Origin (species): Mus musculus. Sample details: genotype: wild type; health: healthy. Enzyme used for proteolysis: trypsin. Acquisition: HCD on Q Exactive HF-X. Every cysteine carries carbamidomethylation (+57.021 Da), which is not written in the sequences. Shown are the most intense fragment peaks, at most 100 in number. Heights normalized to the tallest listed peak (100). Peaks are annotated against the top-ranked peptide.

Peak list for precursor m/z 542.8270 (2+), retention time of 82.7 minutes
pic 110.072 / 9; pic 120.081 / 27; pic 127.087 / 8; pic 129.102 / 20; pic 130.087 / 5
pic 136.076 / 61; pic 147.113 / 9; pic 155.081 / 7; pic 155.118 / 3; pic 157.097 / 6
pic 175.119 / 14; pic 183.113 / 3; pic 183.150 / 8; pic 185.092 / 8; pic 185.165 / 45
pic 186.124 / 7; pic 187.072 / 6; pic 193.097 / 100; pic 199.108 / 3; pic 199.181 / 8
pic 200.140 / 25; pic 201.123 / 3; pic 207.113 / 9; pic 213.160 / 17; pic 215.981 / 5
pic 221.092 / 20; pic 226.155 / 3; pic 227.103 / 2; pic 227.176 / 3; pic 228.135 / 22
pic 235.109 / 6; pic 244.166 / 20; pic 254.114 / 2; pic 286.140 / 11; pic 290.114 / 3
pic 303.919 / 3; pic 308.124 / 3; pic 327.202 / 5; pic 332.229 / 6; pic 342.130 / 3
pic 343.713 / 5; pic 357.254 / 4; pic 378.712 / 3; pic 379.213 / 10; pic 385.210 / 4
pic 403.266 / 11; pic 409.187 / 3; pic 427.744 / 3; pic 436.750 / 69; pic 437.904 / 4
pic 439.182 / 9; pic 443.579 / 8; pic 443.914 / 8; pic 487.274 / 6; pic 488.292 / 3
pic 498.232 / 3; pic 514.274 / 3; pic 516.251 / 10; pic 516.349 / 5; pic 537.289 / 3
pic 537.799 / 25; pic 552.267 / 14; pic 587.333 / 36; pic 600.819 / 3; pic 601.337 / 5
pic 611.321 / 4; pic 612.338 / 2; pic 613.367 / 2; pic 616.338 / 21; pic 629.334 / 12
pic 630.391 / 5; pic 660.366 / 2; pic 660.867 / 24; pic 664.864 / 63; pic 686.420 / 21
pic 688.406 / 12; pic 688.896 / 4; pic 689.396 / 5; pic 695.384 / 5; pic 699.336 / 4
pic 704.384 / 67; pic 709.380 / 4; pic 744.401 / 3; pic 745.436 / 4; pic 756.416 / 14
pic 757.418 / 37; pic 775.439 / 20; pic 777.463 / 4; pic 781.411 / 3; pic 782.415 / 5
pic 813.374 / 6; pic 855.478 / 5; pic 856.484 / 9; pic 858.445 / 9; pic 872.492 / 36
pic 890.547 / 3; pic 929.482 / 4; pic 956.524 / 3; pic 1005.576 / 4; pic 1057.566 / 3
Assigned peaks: 147.11 -> y1 | 244.17 -> y2 | 357.25 -> y3 | 488.29 -> y4 | 688.41 -> y6 | 775.44 -> y7 | 872.49 -> y8 | 436.75 -> y8^2 | 213.16 -> b2 | 129.10 -> y1-18 | 130.09 -> y1-17 | 226.16 -> y2-18 | 427.74 -> y8-18^2 | 185.17 -> a2 | 385.21 -> internal LPSS | 516.25 -> internal PSSLM | 629.33 -> internal PSSLML
Candidate: VLPSSLMLPK, firm
Monoisotopic mass: 1083.6362 Da; Precursor error: +3.0 ppm; Explained intensity: 24%; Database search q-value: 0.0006; Protein match: Citramalyl-CoA lyase, mitochondrial (Clybl, Q8R4N0); Organism: Mus musculus; Observed mass: 1083.639 Da